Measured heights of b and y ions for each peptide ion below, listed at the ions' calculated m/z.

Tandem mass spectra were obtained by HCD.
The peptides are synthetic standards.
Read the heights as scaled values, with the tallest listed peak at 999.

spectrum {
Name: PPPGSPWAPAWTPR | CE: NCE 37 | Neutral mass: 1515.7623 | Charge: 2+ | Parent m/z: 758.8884
- m/z = 175.119; ab = 240; assignment = y1
- m/z = 195.113; ab = 160; assignment = b2
- m/z = 272.172; ab = 180; assignment = y2
- m/z = 541.283; ab = 130; assignment = y9^2
- m/z = 559.299; ab = 80; assignment = y4
- m/z = 661.836; ab = 110; assignment = y12^2
- m/z = 710.362; ab = 949; assignment = y13^2
- m/z = 727.389; ab = 999; assignment = y6
- m/z = 798.426; ab = 440; assignment = y7
- m/z = 984.505; ab = 260; assignment = y8
- m/z = 1081.558; ab = 949; assignment = y9
- m/z = 1168.590; ab = 110; assignment = y10
- m/z = 1225.611; ab = 320; assignment = y11
- m/z = 1322.664; ab = 999; assignment = y12
- m/z = 1419.717; ab = 120; assignment = y13
}

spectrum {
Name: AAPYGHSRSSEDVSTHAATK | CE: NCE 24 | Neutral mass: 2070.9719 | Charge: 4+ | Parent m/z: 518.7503
- m/z = 143.081; ab = 150; assignment = b2
- m/z = 390.235; ab = 14; assignment = y4
- m/z = 407.725; ab = 55; assignment = y8^2
- m/z = 538.261; ab = 14; assignment = y15^3
- m/z = 557.268; ab = 96; assignment = y16^3
- m/z = 561.589; ab = 14; assignment = b16^3
- m/z = 611.622; ab = 123; assignment = y17^3
- m/z = 629.776; ab = 27; assignment = b12^2
- m/z = 643.973; ab = 999; assignment = y18^3
- m/z = 667.652; ab = 14; assignment = y19^3
- m/z = 715.373; ab = 27; assignment = y7
- m/z = 835.398; ab = 41; assignment = y16^2
}

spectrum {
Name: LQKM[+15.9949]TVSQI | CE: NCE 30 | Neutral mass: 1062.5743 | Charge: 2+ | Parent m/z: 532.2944
- m/z = 132.102; ab = 340; assignment = y1
- m/z = 242.150; ab = 999; assignment = b2
- m/z = 260.160; ab = 250; assignment = y2
- m/z = 347.193; ab = 330; assignment = y3
- m/z = 359.202; ab = 80; assignment = b6^2
- m/z = 370.245; ab = 50; assignment = b3
- m/z = 402.718; ab = 100; assignment = b7^2
- m/z = 466.747; ab = 400; assignment = b8^2
- m/z = 517.280; ab = 80; assignment = b4
- m/z = 618.328; ab = 160; assignment = b5
- m/z = 717.396; ab = 559; assignment = b6
- m/z = 804.428; ab = 280; assignment = b7
- m/z = 822.439; ab = 849; assignment = y7
- m/z = 932.487; ab = 130; assignment = b8
- m/z = 950.498; ab = 130; assignment = y8
}

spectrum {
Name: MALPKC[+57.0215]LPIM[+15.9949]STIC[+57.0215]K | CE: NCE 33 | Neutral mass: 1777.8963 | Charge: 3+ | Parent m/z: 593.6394
- m/z = 147.113; ab = 90; assignment = y1
- m/z = 203.085; ab = 999; assignment = b2
- m/z = 307.143; ab = 490; assignment = y2
- m/z = 316.169; ab = 250; assignment = b3
- m/z = 351.177; ab = 30; assignment = b6^2
- m/z = 378.175; ab = 20; assignment = y6^2
- m/z = 407.719; ab = 30; assignment = b7^2
- m/z = 413.222; ab = 20; assignment = b4
- m/z = 420.228; ab = 130; assignment = y3
- m/z = 456.246; ab = 70; assignment = b8^2
- m/z = 483.243; ab = 190; assignment = y8^2
- m/z = 521.275; ab = 90; assignment = y4
- m/z = 608.307; ab = 320; assignment = y5
- m/z = 683.848; ab = 100; assignment = y11^2
- m/z = 701.347; ab = 160; assignment = b6
- m/z = 732.375; ab = 400; assignment = y12^2
- m/z = 755.343; ab = 390; assignment = y6
- m/z = 788.917; ab = 70; assignment = y13^2
- m/z = 814.431; ab = 240; assignment = b7
- m/z = 824.435; ab = 40; assignment = y14^2
- m/z = 868.427; ab = 90; assignment = y7
- m/z = 965.479; ab = 350; assignment = y8
- m/z = 1024.568; ab = 20; assignment = b9
- m/z = 1078.563; ab = 70; assignment = y9
- m/z = 1238.594; ab = 110; assignment = y10
- m/z = 1366.689; ab = 10; assignment = y11
}